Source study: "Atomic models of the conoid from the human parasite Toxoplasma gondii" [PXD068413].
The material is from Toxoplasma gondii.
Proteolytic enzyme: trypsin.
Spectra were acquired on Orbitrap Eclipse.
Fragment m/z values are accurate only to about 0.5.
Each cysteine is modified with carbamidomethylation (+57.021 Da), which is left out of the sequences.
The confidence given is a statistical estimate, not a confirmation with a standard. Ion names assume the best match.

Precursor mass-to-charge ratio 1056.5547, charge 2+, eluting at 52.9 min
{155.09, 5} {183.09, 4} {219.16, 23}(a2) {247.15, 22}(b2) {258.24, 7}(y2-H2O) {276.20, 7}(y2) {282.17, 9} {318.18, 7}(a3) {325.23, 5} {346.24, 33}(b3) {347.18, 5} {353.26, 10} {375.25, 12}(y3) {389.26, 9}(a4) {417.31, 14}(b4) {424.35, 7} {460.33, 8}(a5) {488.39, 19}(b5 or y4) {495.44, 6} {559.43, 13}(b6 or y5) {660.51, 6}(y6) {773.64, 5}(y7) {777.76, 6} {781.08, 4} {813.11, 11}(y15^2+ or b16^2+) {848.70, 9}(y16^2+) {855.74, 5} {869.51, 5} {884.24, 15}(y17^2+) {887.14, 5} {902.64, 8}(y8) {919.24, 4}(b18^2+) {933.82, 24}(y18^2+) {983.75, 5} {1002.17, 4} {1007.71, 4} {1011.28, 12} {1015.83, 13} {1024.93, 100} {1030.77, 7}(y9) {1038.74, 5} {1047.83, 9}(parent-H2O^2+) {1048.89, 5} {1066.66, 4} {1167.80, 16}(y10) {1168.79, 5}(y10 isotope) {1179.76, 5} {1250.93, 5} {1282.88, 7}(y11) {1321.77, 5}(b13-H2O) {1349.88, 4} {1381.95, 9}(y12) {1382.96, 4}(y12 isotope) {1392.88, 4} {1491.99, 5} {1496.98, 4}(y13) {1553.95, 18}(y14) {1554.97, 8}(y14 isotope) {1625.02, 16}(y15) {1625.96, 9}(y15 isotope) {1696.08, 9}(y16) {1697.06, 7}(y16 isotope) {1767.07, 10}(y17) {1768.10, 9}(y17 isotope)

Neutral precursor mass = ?
2111.095 Da, from (m/z − 1.00728) × 2.

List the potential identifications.
- M(ox)VVAAAGDVDHKELTALVEK, 99%

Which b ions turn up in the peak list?
b2, b3, b4 and b18.